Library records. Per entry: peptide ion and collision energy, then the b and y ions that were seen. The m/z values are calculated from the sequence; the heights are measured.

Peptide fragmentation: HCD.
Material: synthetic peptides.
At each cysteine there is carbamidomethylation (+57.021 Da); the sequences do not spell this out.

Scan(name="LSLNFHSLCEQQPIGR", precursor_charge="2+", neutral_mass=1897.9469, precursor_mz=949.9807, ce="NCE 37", m_z=[1187.5837, 442.2773, 1324.6427, 987.4677, 1100.5518, 201.1234, 175.1190, 698.3944, 232.1404, 827.4370, 662.8250, 1471.7111, 570.3358, 1585.7540, 575.3188, 428.2504, 712.3777], i=[100, 57, 53, 40, 32, 32, 24, 20, 14, 14, 11, 11, 10, 9, 7, 7, 6], annotation=["y10", "y4", "y11", "y8", "y9", "b2", "y1", "y6", "y2", "y7", "y11^2+", "y12", "y5", "y13", "b5", "b4", "b6"])

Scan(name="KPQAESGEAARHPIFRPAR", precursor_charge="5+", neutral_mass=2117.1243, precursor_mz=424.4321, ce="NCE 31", m_z=[522.2867, 493.2760, 431.2547, 474.2689, 425.2507, 428.7612, 286.1766, 323.6928, 380.2348, 226.1550, 588.9799, 175.1190, 565.3009, 354.2136, 407.5756, 554.2933, 631.8154, 246.1561], i=[100, 60, 49, 26, 21, 20, 19, 18, 17, 16, 14, 14, 13, 10, 10, 8, 6, 4], annotation=["y14^3+", "y13^3+", "y11^3+", "y12^3+", "b4", "y7^2+", "y7^3+", "y5^2+", "y6^2+", "b2", "y16^3+", "y1", "y15^3+", "b3", "y10^3+", "b5", "b12^2+", "y2"])

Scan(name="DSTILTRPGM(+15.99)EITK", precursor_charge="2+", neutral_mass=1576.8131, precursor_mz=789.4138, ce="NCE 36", m_z=[248.1605, 147.1128, 304.1139, 787.4308, 1217.5830, 417.1980, 1161.6296, 791.3968, 1048.5455, 361.2445, 203.0663, 947.4979, 1330.6671, 530.2820, 1274.7137, 884.4836, 731.9003, 637.8605, 490.2871, 941.5051, 1088.5405, 1431.7148, 1375.7614, 524.7764, 631.3297], i=[100, 59, 53, 40, 39, 27, 27, 18, 18, 17, 15, 9, 8, 8, 6, 6, 6, 5, 5, 4, 4, 4, 3, 3, 2], annotation=["y2", "y1", "b3", "b7", "b11", "b4", "y10", "y7", "y9", "y3", "b2", "y8", "b12", "b5", "y11", "b8", "y13^2+", "y11^2+", "y4", "b9", "b10", "b13", "y12", "y9^2+", "b6"])

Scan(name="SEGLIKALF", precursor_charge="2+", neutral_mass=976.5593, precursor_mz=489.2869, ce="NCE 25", m_z=[761.4920, 217.0819, 166.0863, 591.3865, 812.4876, 274.1034, 478.3024, 699.4036, 387.1874, 279.1703, 704.4705, 500.2715, 350.2054, 350.2074, 406.7475, 628.3665, 890.5346, 352.7389, 296.1969, 445.7709, 381.2496], i=[100, 78, 48, 47, 41, 30, 25, 21, 14, 7, 6, 6, 2, 2, 2, 2, 1, 1, 1, 1, 1], annotation=["y7", "b2", "y1", "y5", "b8", "b3", "y4", "b7", "b4", "y2", "y6", "b5", "b7^2+", "y3", "b8^2+", "b6", "y8", "y6^2+", "y5^2+", "y8^2+", "y7^2+"])

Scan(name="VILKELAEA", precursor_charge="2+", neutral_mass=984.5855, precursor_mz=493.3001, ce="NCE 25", m_z=[773.4404, 213.1598, 767.5026, 896.5452, 448.7762, 696.4655, 660.3563, 886.5244, 219.0975, 384.2549, 290.1347, 326.2438, 583.3813, 443.7658, 532.2613, 454.3388, 348.7364, 387.2238], i=[100, 45, 40, 21, 13, 12, 11, 10, 9, 5, 4, 4, 3, 3, 2, 1, 1, 1], annotation=["y7", "b2", "b7", "b8", "b8^2+", "b6", "y6", "y8", "y2", "b7^2+", "y3", "b3", "b5", "y8^2+", "y5", "b4", "b6^2+", "y7^2+"])

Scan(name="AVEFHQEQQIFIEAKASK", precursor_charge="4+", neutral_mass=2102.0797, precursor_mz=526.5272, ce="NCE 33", m_z=[893.5091, 633.3566, 746.4407, 171.1128, 504.3140, 447.2582, 147.1128, 305.1819, 433.2769, 1006.5931, 373.7240, 644.9987, 234.1448, 503.8002, 549.2542, 552.9617, 679.3304, 485.2249, 841.3839, 678.0215, 1097.5011, 696.3801, 252.6606, 969.4424, 828.9388, 1134.6517, 601.9844, 712.3413, 300.1554, 567.8295, 631.8588], i=[100, 89, 84, 56, 45, 31, 20, 20, 19, 16, 14, 11, 10, 10, 9, 8, 6, 6, 6, 6, 5, 5, 4, 4, 4, 4, 4, 3, 3, 3, 3], annotation=["y8", "y6", "y7", "b2", "y5", "y8^2+", "y1", "y3", "y4", "y9", "y7^2+", "y16^3+", "y2", "y9^2+", "b9^2+", "y14^3+", "b11^2+", "b8^2+", "b7", "y17^3+", "b9", "y12^2+", "y5^2+", "b8", "y14^2+", "y10", "y15^3+", "b6", "b3", "y10^2+", "y11^2+"])

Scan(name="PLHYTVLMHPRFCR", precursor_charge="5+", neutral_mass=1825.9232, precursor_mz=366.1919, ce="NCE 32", m_z=[368.1896, 558.7813, 502.2393, 436.7190, 175.1190, 348.2030, 482.2180, 608.3155, 658.8394, 612.3140, 319.6632, 711.3824, 306.6606, 735.3719, 335.1496, 174.6051, 511.2664, 291.4818, 595.3130, 824.4665, 740.3710, 211.1441], i=[100, 53, 43, 35, 27, 17, 16, 11, 8, 8, 7, 7, 6, 6, 4, 4, 4, 4, 4, 3, 3, 2], annotation=["y5^2+", "y8^2+", "y7^2+", "y6^2+", "y1", "b3", "y3", "y9^2+", "y10^2+", "b5", "y4^2+", "b6", "b5^2+", "y5", "y2", "b3^2+", "b4", "y6^3+", "b10^2+", "b7", "y11^2+", "b2"])

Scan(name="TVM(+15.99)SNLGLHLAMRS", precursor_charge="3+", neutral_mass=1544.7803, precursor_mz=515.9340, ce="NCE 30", m_z=[673.3394, 201.1234, 599.8217, 884.4771, 577.3054, 577.3126, 714.3716, 464.2286, 499.2842, 556.3057, 442.7422, 357.6894, 106.0499, 393.1915, 997.5612, 348.1588, 262.1510, 1111.6041, 414.2314, 722.8736], i=[100, 52, 41, 24, 22, 22, 22, 20, 13, 12, 11, 11, 9, 7, 6, 5, 5, 3, 3, 2], annotation=["y12^2+", "b2", "y11^2+", "y8", "b11^2+", "y5", "y6", "y4", "y9^2+", "y10^2+", "y8^2+", "y6^2+", "y1", "y3", "y9", "b3", "y2", "y10", "y7^2+", "y13^2+"])

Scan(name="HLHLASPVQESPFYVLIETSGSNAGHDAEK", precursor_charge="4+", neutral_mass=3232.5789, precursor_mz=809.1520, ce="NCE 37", m_z=[659.3624, 1173.5131, 251.1503, 855.4835, 1072.4653, 985.4333, 656.2998, 1302.5557, 1528.7238, 1415.6398, 572.3303, 378.7112, 841.3799, 330.1848, 388.2092, 147.1128, 501.2932, 599.2784, 492.2747, 727.3369, 462.2195, 347.1925, 928.4119, 428.2454, 1627.7922, 1199.6167], i=[100, 84, 78, 78, 65, 62, 61, 61, 59, 47, 43, 38, 37, 37, 36, 32, 30, 29, 29, 28, 27, 23, 23, 21, 20, 19], annotation=["b6", "y12", "b2", "b8", "y11", "y10", "y6", "y13", "y15", "y14", "b5", "b7^2+", "y8", "b6^2+", "b3", "y1", "b4", "y5", "b9^2+", "y7", "y4", "y3", "y9", "b8^2+", "y16", "b11"])

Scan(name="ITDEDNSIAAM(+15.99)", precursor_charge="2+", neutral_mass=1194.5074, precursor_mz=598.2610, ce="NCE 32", m_z=[166.0532, 237.0903, 308.1275, 775.3104, 215.1390, 574.2355, 688.2784, 330.1660, 421.2115, 459.2086, 888.3945, 508.2436, 959.4316], i=[100, 51, 16, 9, 8, 4, 3, 3, 3, 2, 2, 2, 2], annotation=["y1", "y2", "y3", "b7", "b2", "b5", "b6", "b3", "y4", "b4", "b8", "y5", "b9"])

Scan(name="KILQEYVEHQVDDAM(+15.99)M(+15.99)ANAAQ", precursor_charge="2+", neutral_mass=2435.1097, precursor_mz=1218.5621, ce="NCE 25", m_z=[1145.5276, 1110.0090, 1074.4905, 1017.4690, 1003.5459, 874.5033, 1140.6047, 839.3386, 621.2661, 981.9504, 1367.7318, 1268.6633, 768.3015, 954.3655, 1069.3925, 612.3715, 403.1936, 474.2307, 775.4349, 1482.7587, 908.4327, 1097.9727, 147.0764, 218.1135, 355.2704, 1433.5784], i=[100, 54, 25, 23, 14, 14, 14, 13, 11, 8, 8, 8, 8, 8, 7, 7, 6, 6, 5, 4, 4, 3, 3, 3, 2, 2], annotation=["b20^2+", "b19^2+", "b18^2+", "b17^2+", "b8", "b7", "b9", "y8", "y6", "b16^2+", "b11", "b10", "y7", "y9", "y10", "b5", "y4", "y5", "b6", "b12", "b15^2+", "y19^2+", "y1", "y2", "b3", "y13"])

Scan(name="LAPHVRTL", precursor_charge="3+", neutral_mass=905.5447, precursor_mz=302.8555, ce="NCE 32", m_z=[313.1927, 488.3191, 625.3780, 361.7190, 389.2507, 722.4308, 233.1496, 185.1284, 132.1019, 388.2323, 397.2376, 282.1812], i=[100, 96, 87, 28, 21, 9, 5, 3, 3, 2, 1, 1], annotation=["y5^2+", "y4", "y5", "y6^2+", "y3", "y6", "y2", "b2", "y1", "b7^2+", "y7^2+", "b3"])